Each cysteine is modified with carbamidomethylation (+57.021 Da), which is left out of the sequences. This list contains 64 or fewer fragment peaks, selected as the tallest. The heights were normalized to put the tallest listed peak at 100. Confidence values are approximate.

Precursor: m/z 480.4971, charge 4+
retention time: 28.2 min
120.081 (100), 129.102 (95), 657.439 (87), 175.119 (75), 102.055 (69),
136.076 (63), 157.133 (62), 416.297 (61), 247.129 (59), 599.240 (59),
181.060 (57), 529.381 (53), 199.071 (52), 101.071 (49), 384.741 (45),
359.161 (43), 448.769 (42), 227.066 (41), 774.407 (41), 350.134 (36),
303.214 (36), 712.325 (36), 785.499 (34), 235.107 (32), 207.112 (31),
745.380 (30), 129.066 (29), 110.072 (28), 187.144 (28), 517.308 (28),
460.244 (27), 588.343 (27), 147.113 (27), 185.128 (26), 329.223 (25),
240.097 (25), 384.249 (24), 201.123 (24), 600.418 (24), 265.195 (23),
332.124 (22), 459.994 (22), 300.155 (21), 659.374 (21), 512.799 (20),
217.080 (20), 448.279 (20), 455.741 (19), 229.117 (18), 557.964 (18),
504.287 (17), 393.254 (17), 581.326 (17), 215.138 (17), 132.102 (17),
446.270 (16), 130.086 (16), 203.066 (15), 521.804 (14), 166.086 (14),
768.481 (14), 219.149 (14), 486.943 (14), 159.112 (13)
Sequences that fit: {"EDSERLM[Oxidation]EQQGALLKR": 0.99}
Mods: oxidation on M7; Molecular formula: C78H135N25O29S; Intensity explained: 39%; From protein: Outer dense fiber protein 2 (ODF2, Q5BJF6); Order not shown by the fragments: E1-E4, R5-M7, E8-Q9
Annotation: 101.071 immonium Q | 102.055 a1 | 175.119 y1 | 217.080 a2 | 227.066 b2-H2O | 265.195 y4++ | 303.214 y2 | 329.223 y6++ | 384.741 y7-NH3++ | 393.254 y7++ | 416.297 y3 | 448.769 y8-NH3++ | 486.943 y12+++ | 512.799 y9-H2O++ | 521.804 y9++ | 529.381 y4 | 599.240 b5-H2O | 600.418 y5 | 657.439 y6 | 712.325 b6-H2O | 785.499 y7

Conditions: The sample analysed here came from Homo sapiens. The protease here was trypsin. Fragmentation was done with HCD.